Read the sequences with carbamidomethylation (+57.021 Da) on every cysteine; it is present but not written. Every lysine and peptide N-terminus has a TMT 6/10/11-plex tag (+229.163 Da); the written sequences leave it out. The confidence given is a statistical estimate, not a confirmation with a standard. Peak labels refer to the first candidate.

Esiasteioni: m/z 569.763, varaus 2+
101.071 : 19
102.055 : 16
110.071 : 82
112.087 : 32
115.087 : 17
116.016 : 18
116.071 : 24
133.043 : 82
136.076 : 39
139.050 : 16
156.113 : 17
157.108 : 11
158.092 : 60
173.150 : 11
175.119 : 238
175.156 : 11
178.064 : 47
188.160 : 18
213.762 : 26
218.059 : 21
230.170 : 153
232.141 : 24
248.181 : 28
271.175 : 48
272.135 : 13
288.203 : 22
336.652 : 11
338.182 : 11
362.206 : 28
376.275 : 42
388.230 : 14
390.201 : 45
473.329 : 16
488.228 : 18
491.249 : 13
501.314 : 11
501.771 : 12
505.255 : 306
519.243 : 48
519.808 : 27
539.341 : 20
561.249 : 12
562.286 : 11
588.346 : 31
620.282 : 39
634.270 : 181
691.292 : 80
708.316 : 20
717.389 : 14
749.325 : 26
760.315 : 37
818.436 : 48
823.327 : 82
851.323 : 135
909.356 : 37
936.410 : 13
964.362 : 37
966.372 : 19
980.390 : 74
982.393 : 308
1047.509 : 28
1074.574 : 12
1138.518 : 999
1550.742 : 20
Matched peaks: [(175.119, "y1 +R"), (288.203, "y2 +I"), (505.255, "y4 +GC"), (620.282, "y5 +D"), (749.325, "y6 +E"), (390.201, "b1 +C"), (519.243, "b2 +E"), (634.270, "b3 +D"), (691.292, "b4 +G"), (851.323, "b5 +C"), (157.108, "y1-H2O"), (158.092, "y1-NH3"), (271.175, "y2-NH3"), (488.228, "y4-NH3"), (362.206, "a1"), (491.249, "a2"), (823.327, "a5"), (561.249, "precursor-NH3++"), (1138.518, "precursor"), (102.055, "E immonium"), (112.087, "R-NH3 immonium"), (133.043, "C(cam) immonium"), (230.170, "intact tag")]
Peptide candidates:
* CEDGCIR (prob. 99%)
Formula: C41[13C]4H76N13[15N]O16S2 | Monoisotopic mass: 1137.5110 Da | Cleavages seen: 6 of 6 | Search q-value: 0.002 | Precursor neutral mass: 1137.511 Da

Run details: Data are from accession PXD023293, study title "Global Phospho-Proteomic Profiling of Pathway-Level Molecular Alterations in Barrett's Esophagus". Sample: Homo sapiens. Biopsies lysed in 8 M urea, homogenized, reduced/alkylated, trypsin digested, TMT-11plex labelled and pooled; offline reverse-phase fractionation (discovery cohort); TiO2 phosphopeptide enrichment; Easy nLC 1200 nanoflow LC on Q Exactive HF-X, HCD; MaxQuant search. Conditions of this sample: material: esophageal biopsy; multiplexed: Barrett's esophagus, paired adjacent normal and non-Barrett's control biopsies. The protein sample was treated with trypsin for digestion. These spectra were measured on Q Exactive HF-X. Fragment peaks have been charge-reduced to 1+ wherever their charge could be determined.